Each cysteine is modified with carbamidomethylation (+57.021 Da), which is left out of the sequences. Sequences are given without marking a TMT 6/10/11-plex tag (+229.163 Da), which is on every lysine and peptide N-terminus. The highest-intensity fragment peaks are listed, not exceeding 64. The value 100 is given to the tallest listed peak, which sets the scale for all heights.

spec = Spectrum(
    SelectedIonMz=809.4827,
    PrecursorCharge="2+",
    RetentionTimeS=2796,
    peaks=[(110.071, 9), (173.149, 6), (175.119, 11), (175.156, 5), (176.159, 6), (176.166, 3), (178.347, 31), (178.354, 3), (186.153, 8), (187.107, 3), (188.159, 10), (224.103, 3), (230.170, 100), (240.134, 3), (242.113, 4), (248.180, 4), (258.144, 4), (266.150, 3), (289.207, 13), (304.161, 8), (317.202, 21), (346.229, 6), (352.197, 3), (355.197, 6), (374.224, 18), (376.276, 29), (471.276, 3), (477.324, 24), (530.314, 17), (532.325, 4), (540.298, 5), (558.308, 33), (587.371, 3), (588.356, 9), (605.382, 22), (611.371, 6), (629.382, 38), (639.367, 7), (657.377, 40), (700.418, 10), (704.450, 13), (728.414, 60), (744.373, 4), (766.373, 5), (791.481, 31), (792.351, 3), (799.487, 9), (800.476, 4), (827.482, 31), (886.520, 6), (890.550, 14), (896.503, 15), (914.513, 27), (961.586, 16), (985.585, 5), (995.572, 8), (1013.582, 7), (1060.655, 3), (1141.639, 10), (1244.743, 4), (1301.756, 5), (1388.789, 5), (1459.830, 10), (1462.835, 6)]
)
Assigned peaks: 376.276 -> y1; 477.324 -> y2; 605.382 -> y3; 704.450 -> y4; 791.481 -> y5; 890.550 -> y6; 961.586 -> y7; 1060.655 -> y8; 1244.743 -> y10; 1301.756 -> y11; 317.202 -> b1; 374.224 -> b2; 471.276 -> b3; 558.308 -> b4; 657.377 -> b5; 728.414 -> b6; 827.482 -> b7; 914.513 -> b8; 1013.582 -> b9; 1141.639 -> b10; 587.371 -> y3-H2O; 588.356 -> y3-NH3; 540.298 -> b4-H2O; 639.367 -> b5-H2O; 896.503 -> b8-H2O; 995.572 -> b9-H2O; 289.207 -> a1; 346.229 -> a2; 530.314 -> a4; 629.382 -> a5; 700.418 -> a6; 799.487 -> a7; 886.520 -> a8; 985.585 -> a9; 800.476 -> precursor-H2O(2+); 187.107 -> SV internal; 224.103 -> GPS-H2O internal; 240.134 -> SVA-H2O internal; 242.113 -> GPS internal; 258.144 -> SVA internal; 355.197 -> PSVA internal; 230.170 -> whole tag
Best candidate: SGPSVAVSVQTK
Estimated confidence: 99%
Modified residues: only the fixed ones | Elemental formula: C65[13C]8H126N16[15N]2O22 | Mass error: +0.3 ppm | Matched intensity: 82% | From protein: WW domain-binding protein 11 (Wbp11, Q923D5) | Position in protein: 615-626 | Species: Mus musculus | Measured neutral mass: 1616.951 Da

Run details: Organisms in this study: Homo sapiens and Mus musculus. Conditions of this sample: material: patient-derived xenograft tumor; clinical group: ER-positive breast cancer; fraction: 04. Protein cleavage by trypsin. Fragment spectra were generated by HCD and measured on LTQ Orbitrap.